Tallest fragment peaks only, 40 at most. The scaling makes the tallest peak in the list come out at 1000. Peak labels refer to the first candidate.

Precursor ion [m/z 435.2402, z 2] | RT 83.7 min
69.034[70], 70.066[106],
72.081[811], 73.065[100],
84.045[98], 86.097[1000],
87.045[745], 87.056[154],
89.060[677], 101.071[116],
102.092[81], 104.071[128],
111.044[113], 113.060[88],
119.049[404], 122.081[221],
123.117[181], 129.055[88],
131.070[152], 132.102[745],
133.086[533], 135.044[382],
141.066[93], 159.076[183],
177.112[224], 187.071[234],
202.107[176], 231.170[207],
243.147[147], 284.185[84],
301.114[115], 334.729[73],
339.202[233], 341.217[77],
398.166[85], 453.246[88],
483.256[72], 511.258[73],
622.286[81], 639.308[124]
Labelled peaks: 132.10: y1 +L; 231.17: y2 +V; 187.07: b2 +GE; 301.11: b3 +N; 398.17: b4 +P; 639.31: b6 +LQ; 341.22: y3-18; 622.29: b6-17; 159.08: a2; 339.20: PLQ internal; 453.25: NPLQ internal; 70.07: immonium P; 72.08: immonium V; 84.05: immonium E-18; 86.10: immonium L/I; 87.06: immonium N; 101.07: immonium Q
Putative peptide: GENPLQVL
Estimated confidence: very strong
Mods: none
Monoisotopic mass: 868.4654 Da
Mass error: +0.5 ppm
Backbone bonds with an ion: 5 of 7
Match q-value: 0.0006
From protein: Small ribosomal subunit protein uS7 (RPS5, P46782)
Species: Homo sapiens

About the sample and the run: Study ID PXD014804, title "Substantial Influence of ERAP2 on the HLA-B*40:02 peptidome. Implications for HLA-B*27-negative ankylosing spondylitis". This one is from Homo sapiens. Digestion enzyme: none used. The peptide ions were fragmented by HCD; the mass spectrometer was Q Exactive.